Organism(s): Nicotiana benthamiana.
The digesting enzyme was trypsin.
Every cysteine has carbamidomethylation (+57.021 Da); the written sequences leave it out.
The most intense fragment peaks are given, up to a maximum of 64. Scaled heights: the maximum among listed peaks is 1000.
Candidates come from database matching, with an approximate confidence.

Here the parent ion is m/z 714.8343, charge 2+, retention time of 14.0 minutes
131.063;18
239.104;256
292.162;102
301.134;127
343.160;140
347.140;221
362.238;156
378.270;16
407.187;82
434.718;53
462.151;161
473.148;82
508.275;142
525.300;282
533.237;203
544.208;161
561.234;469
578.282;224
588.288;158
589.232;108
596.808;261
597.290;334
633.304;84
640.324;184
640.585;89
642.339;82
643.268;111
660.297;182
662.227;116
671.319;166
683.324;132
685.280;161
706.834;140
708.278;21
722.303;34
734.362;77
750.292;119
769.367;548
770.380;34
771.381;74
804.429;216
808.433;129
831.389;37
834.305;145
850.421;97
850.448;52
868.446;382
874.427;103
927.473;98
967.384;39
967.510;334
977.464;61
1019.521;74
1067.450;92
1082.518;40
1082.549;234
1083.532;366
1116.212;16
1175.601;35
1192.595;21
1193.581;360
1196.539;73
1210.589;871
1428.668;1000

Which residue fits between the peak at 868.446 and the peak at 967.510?
Gap of 99.064 observed, consistent with residue mass 99.068 for valine (V).

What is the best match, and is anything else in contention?
SMQDVVEDYKSK
Probability: 99%

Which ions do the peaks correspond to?
292.162 -> int. YK | 343.160 -> int. QDV | 347.140 -> b3 | 362.238 -> y3 | 434.718 -> y7 2+ | 508.275 -> y4-NH3 | 525.300 -> y4 | 533.237 -> a5 | 544.208 -> b5-NH3 | 561.234 -> b5 | 597.290 -> y10-NH3 2+ | 640.324 -> y5 | 643.268 -> b6-NH3 | 660.297 -> b6 | 671.319 -> y11 2+ | 769.367 -> y6 | 850.421 -> y7-H2O | 868.446 -> y7 | 967.510 -> y8 | 1067.450 -> b9 | 1082.549 -> y9 | 1192.595 -> y10-H2O | 1193.581 -> y10-NH3 | 1210.589 -> y10 | 1428.668 -> prec

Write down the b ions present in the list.
b3, b5, b6 and b9.